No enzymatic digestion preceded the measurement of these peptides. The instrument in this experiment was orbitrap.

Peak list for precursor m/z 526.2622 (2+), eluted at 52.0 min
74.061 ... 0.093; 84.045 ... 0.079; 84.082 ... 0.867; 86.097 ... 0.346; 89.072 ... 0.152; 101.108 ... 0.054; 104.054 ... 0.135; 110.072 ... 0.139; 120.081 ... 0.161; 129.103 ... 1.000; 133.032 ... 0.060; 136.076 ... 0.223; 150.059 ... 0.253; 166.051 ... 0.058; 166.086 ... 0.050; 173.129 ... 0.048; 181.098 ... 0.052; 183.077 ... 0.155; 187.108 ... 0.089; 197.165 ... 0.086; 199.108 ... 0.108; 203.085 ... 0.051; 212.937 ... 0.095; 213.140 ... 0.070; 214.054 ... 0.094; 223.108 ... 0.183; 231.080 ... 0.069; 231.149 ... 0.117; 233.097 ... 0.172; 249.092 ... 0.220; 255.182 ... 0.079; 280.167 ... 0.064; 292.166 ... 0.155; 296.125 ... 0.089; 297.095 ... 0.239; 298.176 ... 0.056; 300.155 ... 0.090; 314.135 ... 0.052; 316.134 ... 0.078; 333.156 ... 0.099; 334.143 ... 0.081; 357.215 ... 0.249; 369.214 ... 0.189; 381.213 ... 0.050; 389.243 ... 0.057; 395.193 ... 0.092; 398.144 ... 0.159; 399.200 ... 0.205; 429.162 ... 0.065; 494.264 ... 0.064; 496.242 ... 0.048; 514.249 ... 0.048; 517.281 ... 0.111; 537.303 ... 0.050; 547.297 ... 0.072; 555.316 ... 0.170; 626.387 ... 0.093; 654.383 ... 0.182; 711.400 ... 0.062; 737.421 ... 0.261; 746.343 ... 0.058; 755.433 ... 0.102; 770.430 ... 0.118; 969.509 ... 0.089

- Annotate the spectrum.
  y1	150.059
y2	297.095
y3	398.144
b3	357.215
b5	555.316
b6	654.383
b7	755.433
y2-CH4SO	233.097
y3-CH4SO	334.143
y7-CH4SO	746.343
b5-H2O	537.303
b7-H2O	737.421
b7-H2O 2+	369.214
a1	101.108
a6	626.387
parent-CH4SO 2+	494.264
int PTV-H2O	280.167
int DPT-H2O	296.125
int PTV	298.176
int DPT	314.135
immonium T	74.061
immonium K-NH3	84.082
immonium L/I	86.097
immonium M	104.054

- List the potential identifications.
  * KIDPTVTM[Oxidation]M [0.90]
* KIDPTVTMM[Oxidation] [0.05]

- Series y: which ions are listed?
  y1, y2 and y3.

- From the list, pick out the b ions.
  b3, b5, b6 and b7.